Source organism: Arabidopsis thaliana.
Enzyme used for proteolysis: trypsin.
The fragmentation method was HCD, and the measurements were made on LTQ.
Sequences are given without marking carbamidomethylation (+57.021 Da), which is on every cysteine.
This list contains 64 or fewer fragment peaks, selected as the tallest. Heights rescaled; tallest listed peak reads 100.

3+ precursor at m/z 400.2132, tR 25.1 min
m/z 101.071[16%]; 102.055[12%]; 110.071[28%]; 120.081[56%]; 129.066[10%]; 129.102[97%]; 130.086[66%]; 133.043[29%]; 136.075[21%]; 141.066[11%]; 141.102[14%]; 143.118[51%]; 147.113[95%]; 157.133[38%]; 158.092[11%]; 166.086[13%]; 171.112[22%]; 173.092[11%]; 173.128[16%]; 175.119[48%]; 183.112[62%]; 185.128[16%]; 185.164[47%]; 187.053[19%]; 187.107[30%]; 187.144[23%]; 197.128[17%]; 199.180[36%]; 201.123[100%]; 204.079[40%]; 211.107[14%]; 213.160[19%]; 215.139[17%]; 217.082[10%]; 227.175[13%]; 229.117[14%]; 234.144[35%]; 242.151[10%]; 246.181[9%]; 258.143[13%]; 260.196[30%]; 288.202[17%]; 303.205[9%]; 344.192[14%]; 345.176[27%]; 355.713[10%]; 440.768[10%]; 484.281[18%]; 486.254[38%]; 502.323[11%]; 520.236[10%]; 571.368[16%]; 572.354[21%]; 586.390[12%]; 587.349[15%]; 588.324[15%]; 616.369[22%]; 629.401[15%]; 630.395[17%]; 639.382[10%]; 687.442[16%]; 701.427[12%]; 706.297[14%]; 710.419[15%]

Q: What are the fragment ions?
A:
y(1)	147.113
y(2)	260.196
y(4)	502.323
y(5)	639.382
y(6)	710.419
y(6)²⁺	355.713
y(8)²⁺	440.768
y(9)²⁺	484.281
y(1)-H2O	129.102
y(1)-NH3	130.086
a(1)	133.043
a(2)	204.079
GLA internal	242.151
SGL internal	258.143
Imm-E	102.055
Imm-H	110.071

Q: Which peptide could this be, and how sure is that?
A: CASGLAHLELK (0.99)

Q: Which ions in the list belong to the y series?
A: y1, y2, y4, y5, y6, y8 and y9.

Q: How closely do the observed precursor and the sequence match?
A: Against the calculated m/z of 400.2131, the error is +0.1 ppm.

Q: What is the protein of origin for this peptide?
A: COP9 signalosome complex subunit 1 (CSN1, P45432), residues 219 to 229.

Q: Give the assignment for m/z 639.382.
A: Peak m/z 639.382 -> y(5): the last 5 residues (HLELK), charge 1+.